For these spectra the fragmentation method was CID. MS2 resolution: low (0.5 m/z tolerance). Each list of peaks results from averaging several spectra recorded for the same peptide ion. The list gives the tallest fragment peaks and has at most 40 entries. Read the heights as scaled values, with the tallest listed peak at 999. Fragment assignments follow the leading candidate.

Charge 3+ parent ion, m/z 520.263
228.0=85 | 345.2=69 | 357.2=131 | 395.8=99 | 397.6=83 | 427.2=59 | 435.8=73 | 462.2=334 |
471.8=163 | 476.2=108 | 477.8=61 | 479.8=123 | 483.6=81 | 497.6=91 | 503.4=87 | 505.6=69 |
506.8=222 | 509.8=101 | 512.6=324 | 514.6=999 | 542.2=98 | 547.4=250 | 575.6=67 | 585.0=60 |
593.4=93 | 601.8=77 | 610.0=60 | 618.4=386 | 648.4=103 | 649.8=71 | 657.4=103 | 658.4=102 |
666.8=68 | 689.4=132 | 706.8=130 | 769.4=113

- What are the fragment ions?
  y7^2 345.2
b3 357.2
y8^2 395.8
b7^2 435.8
b8-H2O^2 462.2
y4 476.2
y9-H2O^2 479.8
b9^2 506.8
prec-H2O^3 514.6
b10^2 542.2
y5 547.4
y11^2 601.8
y6 618.4
b12-H2O^2 648.4
b12^2 or y12-H2O^2 657.4
y12^2 666.8
y7 689.4
b13^2 706.8
b6 769.4

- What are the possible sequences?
  1) NLEPEWTAAATEVK - 99%

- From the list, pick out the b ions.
  b3, b6, b7, b9, b10 and b13.